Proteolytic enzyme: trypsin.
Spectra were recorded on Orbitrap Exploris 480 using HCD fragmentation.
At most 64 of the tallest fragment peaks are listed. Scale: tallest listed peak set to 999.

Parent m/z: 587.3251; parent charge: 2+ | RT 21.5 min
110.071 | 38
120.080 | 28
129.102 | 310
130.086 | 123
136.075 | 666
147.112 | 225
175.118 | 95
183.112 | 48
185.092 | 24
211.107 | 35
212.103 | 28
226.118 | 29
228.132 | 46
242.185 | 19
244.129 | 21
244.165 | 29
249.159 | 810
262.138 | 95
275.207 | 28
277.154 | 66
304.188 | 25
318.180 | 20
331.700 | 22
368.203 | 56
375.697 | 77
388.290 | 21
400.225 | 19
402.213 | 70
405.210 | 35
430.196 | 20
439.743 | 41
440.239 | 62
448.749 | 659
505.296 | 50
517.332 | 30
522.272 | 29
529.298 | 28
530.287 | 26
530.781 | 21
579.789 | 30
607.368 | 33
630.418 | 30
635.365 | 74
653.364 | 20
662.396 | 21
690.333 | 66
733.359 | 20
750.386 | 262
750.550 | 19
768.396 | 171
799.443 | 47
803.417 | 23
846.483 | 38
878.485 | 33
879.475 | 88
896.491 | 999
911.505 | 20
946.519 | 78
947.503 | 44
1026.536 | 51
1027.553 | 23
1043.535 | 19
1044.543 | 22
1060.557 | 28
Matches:
  LNSNDIEIKK	90%
Modified residues: none; Precursor mass error: -3.8 ppm; Stretches of unproven order: S3-D5
Assignments: 129.102 y1-H2O; 147.112 y1; 130.086 y1-NH3; 946.519 y8; 228.132 b2; 211.107 b2-NH3; 630.418 y5; 517.332 y4; 522.272 y9-NH3²⁺; 1060.557 y9; 275.207 y2; 1027.553 b9; 1044.543 y9-NH3 iso1; 388.290 y3; 530.781 y9²⁺; 1043.535 y9-NH3